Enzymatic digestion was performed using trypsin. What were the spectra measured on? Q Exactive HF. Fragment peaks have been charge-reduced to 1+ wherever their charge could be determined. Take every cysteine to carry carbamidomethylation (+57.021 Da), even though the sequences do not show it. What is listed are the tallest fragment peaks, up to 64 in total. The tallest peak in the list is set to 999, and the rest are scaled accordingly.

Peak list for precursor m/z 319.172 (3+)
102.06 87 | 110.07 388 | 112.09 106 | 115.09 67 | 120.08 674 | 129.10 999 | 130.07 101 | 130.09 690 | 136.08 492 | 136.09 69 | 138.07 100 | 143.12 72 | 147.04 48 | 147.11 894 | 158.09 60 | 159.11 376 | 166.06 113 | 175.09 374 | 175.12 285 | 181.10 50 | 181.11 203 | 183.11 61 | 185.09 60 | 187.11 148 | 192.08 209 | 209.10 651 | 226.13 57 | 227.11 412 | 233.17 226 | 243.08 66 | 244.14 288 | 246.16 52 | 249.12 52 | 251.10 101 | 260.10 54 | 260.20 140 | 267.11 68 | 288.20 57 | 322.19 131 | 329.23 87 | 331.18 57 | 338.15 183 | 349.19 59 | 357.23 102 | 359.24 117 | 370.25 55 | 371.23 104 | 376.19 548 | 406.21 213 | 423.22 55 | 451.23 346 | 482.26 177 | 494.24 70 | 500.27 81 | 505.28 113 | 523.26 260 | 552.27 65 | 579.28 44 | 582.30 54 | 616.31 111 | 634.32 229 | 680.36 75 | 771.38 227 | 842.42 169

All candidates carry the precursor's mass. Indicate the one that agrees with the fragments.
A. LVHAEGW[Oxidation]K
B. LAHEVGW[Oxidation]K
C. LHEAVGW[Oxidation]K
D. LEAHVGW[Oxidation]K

B (LAHEVGW[Oxidation]K).

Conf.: 90%
Peak assignments:
147.11	y1
349.19	y2
406.21	y3
505.28	y4
634.32	y5
771.38	y6
842.42	y7
322.19	b3
451.23	b4
129.10	y1-H2O
130.09	y1-NH3
331.18	y2-H2O
616.31	y5-H2O
338.15	AHE internal
102.06	E immonium
110.07	H immonium